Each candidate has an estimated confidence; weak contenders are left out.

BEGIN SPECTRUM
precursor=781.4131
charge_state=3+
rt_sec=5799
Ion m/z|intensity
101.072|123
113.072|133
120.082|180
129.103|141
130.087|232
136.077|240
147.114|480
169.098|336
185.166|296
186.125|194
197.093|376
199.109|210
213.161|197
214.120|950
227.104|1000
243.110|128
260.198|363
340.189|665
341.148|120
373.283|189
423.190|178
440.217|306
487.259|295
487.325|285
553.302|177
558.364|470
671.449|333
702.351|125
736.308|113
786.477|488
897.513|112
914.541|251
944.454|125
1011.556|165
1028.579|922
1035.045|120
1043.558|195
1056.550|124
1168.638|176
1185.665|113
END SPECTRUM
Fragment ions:
internal PE: 227.104
b2: 214.120
y9: 1028.579
internal PEI: 340.189
y7: 786.477
y1: 147.114
y5: 558.364
b2-NH3: 197.093
y2: 260.198
y6: 671.449
b4: 440.217
internal PEIF: 487.259
y4: 487.325
y8: 914.541
y1-NH3: 130.087
internal PE-CO: 199.109
a2: 186.125
y3: 373.283
imm F: 120.082
b4-NH3: 423.190
b5: 553.302
y10-NH3: 1168.638
y9-NH3: 1011.556
y1-H2O: 129.103
internal NQ: 243.110
internal PEIFTN: 702.351
y18-NH3^2+: 1056.550
imm Q: 101.072
internal NPE: 341.148
y10: 1185.665
y8-NH3: 897.513
Leading candidate: VNPEIFTNNQR[Deamidated]NQDLANLIK (prob. 0.99)
Theoretical neutral mass: 2341.2026 Da | Matched intensity: 85% | Protein match: Sciellin (SCEL, O95171) | Order not fixed by the main ion series: V1-N2, P3-E4, F6-Q10

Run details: Biological source: Homo sapiens. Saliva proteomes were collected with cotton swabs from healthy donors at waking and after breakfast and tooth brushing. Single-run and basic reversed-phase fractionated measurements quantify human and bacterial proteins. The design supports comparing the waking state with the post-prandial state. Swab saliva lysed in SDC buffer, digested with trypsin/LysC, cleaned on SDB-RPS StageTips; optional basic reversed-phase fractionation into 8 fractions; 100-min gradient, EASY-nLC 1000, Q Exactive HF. Experimental condition: material: saliva; clinical group: healthy; fraction: 5. Digest: trypsin. Peptide fragmentation: HCD.